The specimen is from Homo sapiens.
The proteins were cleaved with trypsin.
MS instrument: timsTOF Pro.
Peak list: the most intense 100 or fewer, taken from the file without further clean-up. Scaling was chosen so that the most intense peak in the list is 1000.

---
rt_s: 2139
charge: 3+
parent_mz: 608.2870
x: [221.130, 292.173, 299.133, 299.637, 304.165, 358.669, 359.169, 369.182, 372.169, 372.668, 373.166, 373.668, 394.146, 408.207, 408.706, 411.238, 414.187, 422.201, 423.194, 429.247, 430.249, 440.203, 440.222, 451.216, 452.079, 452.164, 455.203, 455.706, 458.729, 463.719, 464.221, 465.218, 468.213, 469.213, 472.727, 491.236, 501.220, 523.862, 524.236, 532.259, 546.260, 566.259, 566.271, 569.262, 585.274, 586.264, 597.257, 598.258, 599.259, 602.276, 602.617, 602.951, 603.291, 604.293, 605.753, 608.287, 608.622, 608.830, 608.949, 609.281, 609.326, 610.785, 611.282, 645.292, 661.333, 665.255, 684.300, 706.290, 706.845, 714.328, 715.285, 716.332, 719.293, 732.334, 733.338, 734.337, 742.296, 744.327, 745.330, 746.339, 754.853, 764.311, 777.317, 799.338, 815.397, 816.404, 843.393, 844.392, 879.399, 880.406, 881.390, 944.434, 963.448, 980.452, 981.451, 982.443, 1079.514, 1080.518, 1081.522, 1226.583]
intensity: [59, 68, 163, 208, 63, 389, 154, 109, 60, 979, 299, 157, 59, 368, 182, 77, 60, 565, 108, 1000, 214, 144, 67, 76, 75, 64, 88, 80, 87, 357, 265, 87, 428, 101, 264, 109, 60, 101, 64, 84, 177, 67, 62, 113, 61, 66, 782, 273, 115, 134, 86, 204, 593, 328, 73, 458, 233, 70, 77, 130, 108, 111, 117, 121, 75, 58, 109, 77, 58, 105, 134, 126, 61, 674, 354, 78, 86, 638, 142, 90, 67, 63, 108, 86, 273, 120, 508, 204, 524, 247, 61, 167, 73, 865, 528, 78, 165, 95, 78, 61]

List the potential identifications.
1. RC[Propionamide]HEFVTFEC[Propionamide]PGAGK [99%]

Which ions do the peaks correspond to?
y5 429.247, y6 603.291, y7 732.334, y8 879.399, y8++ 440.203, y9 980.452, y10 1079.514, y11 1226.583, b3 468.213, b4 597.257, b4++ 299.133, b5 744.327, b5++ 372.668, b6 843.393, b6++ 422.201, b7 944.434, b7++ 472.727, b8++ 546.260, b9++ 610.785, y6-NH3 586.264, y7-H2O 714.328, b7-H2O++ 463.719, a3 440.222, a4 569.262, a5 716.332, a6 815.397, precursor-H2O+++ 602.276, precursor+++ 608.287, b5++ 13C 373.166, b5++ 13C2 373.668, y5 13C 430.249, b7-H2O++ 13C 464.221, b3 13C 469.213, b4 13C 598.258, b4 13C2 599.259, y6 13C 604.293, precursor+++ 13C 608.622, b9++ 13C 611.282, y7 13C 733.338, y7 13C2 734.337, b5 13C 745.330, b5 13C2 746.339, a6 13C 816.404, b6 13C 844.392, y8 13C 880.406, y9 13C 981.451, y10 13C 1080.518, y10 13C2 1081.522

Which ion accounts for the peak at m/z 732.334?
Peak at m/z 732.334, assigned y7: the last 7 residues (ECPGAGK), charge 1+.

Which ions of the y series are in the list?
y5, y6, y7, y8, y9, y10 and y11.